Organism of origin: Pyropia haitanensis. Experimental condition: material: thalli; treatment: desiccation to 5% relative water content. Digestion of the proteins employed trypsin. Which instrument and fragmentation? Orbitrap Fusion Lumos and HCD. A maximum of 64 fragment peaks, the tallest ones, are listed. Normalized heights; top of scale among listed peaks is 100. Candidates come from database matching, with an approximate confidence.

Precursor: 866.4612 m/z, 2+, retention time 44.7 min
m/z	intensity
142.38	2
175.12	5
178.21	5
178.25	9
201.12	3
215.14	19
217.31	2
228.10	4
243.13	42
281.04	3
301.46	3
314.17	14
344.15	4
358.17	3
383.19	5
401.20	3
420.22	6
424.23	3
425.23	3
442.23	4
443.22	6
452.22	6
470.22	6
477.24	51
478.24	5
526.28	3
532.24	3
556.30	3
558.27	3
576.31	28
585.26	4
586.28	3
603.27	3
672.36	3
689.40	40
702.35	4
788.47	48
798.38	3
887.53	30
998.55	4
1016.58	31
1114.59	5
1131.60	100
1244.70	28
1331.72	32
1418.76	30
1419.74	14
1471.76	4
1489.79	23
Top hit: LEASSIDEVVLVGGSTR
ID confidence: near certain
Mods: none
Formula: C73H126N20O28
Calculated mass: 1730.9050 Da
Precursor neutral mass: 1730.908 Da
Assigned peaks:
- y1, 175.12
- int. SI, 201.12
- a2, 215.14
- b2, 243.13
- b3, 314.17
- int. DEV, 344.15
- b4-H2O, 383.19
- b4, 401.20
- y4, 420.22
- int. DEVV, 443.22
- b5-H2O, 470.22
- y5, 477.24
- y6, 576.31
- y7, 689.40
- y8, 788.47
- y9, 887.53
- y10, 1016.58
- y11-NH3, 1114.59
- y11, 1131.60
- y12, 1244.70
- y13, 1331.72
- y14, 1418.76
- y15-H2O, 1471.76
- y15, 1489.79